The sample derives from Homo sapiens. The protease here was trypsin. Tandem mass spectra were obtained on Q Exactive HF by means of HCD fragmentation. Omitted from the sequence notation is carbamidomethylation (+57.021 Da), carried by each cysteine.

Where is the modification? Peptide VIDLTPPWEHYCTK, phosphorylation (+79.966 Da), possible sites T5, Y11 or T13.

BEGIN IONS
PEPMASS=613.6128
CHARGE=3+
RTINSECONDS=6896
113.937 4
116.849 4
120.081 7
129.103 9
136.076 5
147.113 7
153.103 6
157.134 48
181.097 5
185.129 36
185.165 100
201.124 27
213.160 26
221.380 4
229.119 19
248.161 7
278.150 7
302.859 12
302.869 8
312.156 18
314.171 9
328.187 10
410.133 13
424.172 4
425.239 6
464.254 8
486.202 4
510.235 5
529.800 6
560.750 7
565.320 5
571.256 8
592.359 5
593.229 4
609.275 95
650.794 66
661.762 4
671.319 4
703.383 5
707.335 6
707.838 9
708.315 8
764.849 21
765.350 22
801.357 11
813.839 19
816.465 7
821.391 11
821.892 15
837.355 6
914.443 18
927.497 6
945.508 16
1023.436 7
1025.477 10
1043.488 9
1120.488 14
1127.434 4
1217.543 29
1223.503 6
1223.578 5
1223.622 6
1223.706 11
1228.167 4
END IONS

It is T5, and not Y11, that fits y9^2 at 609.275, y8 at 1120.488 and y9 at 1217.543. y9^2 at 609.275, y8 at 1120.488 and y9 at 1217.543 can be matched with the modification on T5, but not with it on T13. The modified residue is T5: VIDLT[+79.9663]PPWEHYCTK.

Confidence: 0.99
Peak labels: 147.113 y1, 248.161 y2, 571.256 y4, 708.315 y5, 837.355 y6, 1023.436 y7, 1120.488 y8, 560.750 y8^2, 1217.543 y9, 609.275 y9^2, 813.839 y12^2, 213.160 b2, 328.187 b3, 129.103 y1-H2O, 650.794 y10-H3PO4^2, 707.335 y11-H3PO4^2, 764.849 y12-H3PO4^2, 821.391 y13-H3PO4^2, 185.165 a2, 201.124 int(ID-CO), 229.119 int(ID), 410.133 int(DLT[+79.9663]), 510.235 int(PPWE), 136.076 immonium Y, 707.838 y11-H3PO4^2 isotope, 765.350 y12-H3PO4^2 isotope, 821.892 y13-H3PO4^2 isotope